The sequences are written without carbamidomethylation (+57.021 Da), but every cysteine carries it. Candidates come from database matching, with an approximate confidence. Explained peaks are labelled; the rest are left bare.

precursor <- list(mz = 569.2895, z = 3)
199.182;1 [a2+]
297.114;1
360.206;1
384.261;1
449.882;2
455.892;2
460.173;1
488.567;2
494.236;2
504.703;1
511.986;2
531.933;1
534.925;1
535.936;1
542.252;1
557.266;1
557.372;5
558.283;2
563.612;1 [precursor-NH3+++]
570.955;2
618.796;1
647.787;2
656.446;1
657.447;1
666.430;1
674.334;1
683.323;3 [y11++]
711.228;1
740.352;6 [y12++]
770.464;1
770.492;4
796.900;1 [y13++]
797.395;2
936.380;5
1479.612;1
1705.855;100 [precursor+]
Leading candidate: ILNM(ox)LTTETYTAYR
Reliability: 60%
Alternative assignments: DAWIAQAKRFAATAEG (5%)
Observed mass: 1704.847 Da

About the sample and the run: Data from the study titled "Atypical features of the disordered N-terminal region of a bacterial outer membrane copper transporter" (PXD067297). The specimen is from Caulobacter vibrioides NA1000. Sample details: strain: NA1000; medium: PYE. Proteins were cut into peptides with trypsin. Which instrument? timsTOF Pro.